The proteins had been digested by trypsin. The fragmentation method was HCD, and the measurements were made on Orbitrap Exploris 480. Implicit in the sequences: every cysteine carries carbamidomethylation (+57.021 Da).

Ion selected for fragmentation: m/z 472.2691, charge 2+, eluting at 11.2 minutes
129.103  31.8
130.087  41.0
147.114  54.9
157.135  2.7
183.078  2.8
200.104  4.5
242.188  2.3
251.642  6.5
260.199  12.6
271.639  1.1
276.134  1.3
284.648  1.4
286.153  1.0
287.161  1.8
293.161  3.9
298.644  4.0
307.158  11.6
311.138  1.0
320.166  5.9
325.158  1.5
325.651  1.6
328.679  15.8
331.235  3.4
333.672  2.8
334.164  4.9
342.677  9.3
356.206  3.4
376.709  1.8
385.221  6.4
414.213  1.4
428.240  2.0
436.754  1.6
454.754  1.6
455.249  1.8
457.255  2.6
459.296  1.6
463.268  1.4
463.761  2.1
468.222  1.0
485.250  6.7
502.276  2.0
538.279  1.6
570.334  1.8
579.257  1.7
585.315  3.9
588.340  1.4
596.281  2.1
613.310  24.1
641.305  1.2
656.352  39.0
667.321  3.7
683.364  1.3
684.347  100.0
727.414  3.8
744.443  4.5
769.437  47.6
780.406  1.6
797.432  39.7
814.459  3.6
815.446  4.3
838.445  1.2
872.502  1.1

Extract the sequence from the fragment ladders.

Precursor record: m/z 472.2691 | charge 2+ | neutral mass 942.524 Da.

y ladder as read from the C-terminus, with water plus a proton (19.018) as the base:
y1 147.114: +128.096 = K
y2 260.199: +113.085 = L/I
y3 331.235: +71.036 = A
y4 459.296: +128.061 = Q
y5 588.340: +129.044 = E
y6 744.443: +156.103 = R
y7 872.502: +128.059 = Q
From the last y ion to the whole peptide (MH+): 71.03 = A

b series (read from the N-terminus; start 1.007, a proton):
b2 200.104: +199.097 = possibly A + Q (order not shown)
b3 356.206: +156.102 = R
b4 485.250: +129.044 = E
b5 613.310: +128.060 = Q
b6 684.347: +71.037 = A
b7 797.432: +113.085 = L/I
Interval from the last b ion to the full peptide (MH+ less H2O): 128.09 = K

Answer: the peptide is AQREQAIK, with calculated mass 942.525 Da. The mass differences alone cannot distinguish L from I.

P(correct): 99%
What each peak is: 147.114 y1, 260.199 y2, 331.235 y3, 459.296 y4, 588.340 y5, 744.443 y6, 872.502 y7, 436.754 y7++, 200.104 b2, 356.206 b3, 485.250 b4, 613.310 b5, 307.158 b5++, 684.347 b6, 342.677 b6++, 797.432 b7, 129.103 y1-H2O, 130.087 y1-NH3, 242.188 y2-H2O, 570.334 y5-H2O, 727.414 y6-NH3, 428.240 y7-NH3++, 183.078 b2-NH3, 468.222 b4-NH3, 596.281 b5-NH3, 298.644 b5-NH3++, 667.321 b6-NH3, 333.672 b6-H2O++, 334.164 b6-NH3++, 780.406 b7-NH3, 457.255 a4, 585.315 a5, 656.352 a6, 769.437 a7, 463.268 parent-H2O++, 463.761 parent-NH3++, 286.153 int. RE, 414.213 int. QRE